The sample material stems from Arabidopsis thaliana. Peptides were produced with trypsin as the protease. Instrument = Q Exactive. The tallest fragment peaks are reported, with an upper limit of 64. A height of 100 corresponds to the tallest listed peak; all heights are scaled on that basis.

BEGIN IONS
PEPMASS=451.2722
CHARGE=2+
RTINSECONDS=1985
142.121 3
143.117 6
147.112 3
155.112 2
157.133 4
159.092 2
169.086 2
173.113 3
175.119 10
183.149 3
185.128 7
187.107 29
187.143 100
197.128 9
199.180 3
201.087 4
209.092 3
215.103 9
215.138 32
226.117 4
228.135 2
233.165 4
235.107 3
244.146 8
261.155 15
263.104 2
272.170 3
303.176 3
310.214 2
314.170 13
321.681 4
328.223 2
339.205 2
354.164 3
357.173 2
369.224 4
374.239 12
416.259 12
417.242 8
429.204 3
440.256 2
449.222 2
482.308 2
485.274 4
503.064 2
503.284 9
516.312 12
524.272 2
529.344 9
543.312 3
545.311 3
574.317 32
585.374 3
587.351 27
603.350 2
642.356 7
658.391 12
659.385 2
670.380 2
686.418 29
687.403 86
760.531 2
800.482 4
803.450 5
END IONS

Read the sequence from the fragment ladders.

The precursor at m/z 451.2722 with charge 2+ has a neutral mass of 900.530 Da.

Start at 19.018 (water plus a proton) and follow the y series from the C-terminus:
y1 147.112: +128.094 = K
y2 261.155: +114.043 = N
y3 374.239: +113.084 = L/I
y4 503.284: +129.045 = E
y5 574.317: +71.033 = A
y6 687.403: +113.086 = L/I
y7 800.482: +113.079 = L/I
The last y ion falls 101.06 short of MH+, which corresponds to T

Series: b; read from: N-terminus; start: a proton (1.007):
b2 215.138: +214.131 = a gap that could be L/I + T
b3 328.223: +113.085 = L/I

The spectrum is assigned to TLLAELNK, calculated mass 900.528 Da. Telling L from I takes more than these masses.

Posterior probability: 0.99
Assigned peaks:
147.112	y1
261.155	y2
374.239	y3
503.284	y4
574.317	y5
687.403	y6
800.482	y7
215.138	b2
328.223	b3
485.274	y4-H2O
670.380	y6-NH3
197.128	b2-H2O
310.214	b3-H2O
187.143	a2
157.133	int. LA-CO
185.128	int. LA
201.087	int. AE
228.135	int. LN
314.170	int. LAE